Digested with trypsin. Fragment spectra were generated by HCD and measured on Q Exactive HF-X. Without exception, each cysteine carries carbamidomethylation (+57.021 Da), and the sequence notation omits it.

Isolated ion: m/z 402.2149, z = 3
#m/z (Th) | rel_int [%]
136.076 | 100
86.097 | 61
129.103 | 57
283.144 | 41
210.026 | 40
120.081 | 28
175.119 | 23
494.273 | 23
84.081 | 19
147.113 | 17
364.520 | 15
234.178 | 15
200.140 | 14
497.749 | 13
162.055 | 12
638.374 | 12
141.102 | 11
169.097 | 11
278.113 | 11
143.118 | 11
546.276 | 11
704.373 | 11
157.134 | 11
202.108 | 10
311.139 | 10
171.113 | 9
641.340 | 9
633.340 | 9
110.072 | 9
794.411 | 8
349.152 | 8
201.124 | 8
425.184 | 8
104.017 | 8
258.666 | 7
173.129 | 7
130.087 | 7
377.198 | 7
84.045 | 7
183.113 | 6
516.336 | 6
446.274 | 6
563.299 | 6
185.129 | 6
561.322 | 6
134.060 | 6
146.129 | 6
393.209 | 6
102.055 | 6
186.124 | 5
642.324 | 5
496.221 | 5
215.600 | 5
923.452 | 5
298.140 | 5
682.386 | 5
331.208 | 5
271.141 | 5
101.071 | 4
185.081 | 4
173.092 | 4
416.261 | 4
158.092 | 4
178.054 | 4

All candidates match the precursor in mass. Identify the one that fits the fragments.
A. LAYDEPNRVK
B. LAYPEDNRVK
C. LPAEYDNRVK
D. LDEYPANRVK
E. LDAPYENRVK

The answer is C, LPAEYDNRVK.

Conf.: 99%
Peaks accounted for: 84.045: Imm-E-H2O; 84.081: Imm-K-NH3; 86.097: Imm-L/I; 102.055: Imm-E; 129.103: y1-H2O; 130.087: y1-NH3; 136.076: Imm-Y; 147.113: y1; 258.666: y4(2+); 298.140: int(PAE); 364.520: y9(3+); 393.209: b4-H2O; 497.749: y8(2+); 546.276: y9(2+); 794.411: y6; 923.452: y7